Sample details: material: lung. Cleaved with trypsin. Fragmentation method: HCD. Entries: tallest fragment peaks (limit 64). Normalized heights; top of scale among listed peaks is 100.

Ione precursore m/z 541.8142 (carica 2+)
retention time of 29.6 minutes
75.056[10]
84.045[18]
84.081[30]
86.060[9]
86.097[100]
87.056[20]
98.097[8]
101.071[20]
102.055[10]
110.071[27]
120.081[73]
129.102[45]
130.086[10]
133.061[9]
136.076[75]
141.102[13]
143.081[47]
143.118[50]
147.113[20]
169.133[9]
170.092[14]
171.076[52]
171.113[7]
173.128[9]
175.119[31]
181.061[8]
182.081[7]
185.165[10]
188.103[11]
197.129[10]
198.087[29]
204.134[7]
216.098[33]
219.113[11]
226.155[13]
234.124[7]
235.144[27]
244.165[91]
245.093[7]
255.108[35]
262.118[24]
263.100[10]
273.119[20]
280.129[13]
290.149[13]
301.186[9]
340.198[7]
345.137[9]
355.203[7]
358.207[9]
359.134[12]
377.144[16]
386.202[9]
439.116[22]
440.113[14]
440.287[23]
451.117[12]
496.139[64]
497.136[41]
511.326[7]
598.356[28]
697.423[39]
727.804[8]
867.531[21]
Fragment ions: 147.113 y1 +K; 244.165 y2 +P; 440.287 y4 +PV; 511.326 y5 +A; 598.356 y6 +S; 697.423 y7 +V; 867.531 y9 +GI; 216.098 b2 +[+57.0215]-GT; 273.119 b3 +G; 386.202 b4 +I; 129.102 y1-H2O; 130.086 y1-NH3; 226.155 y2-H2O; 198.087 b2-H2O; 255.108 b3-H2O; 87.056 a1; 188.103 a2; 358.207 a4; 84.081 imm(K-NH3); 86.097 imm(L/I)
Proposed sequence: [+57.0215]-GTGIVSAPVPK [0.65]
Precursor neutral mass: 1081.614 Da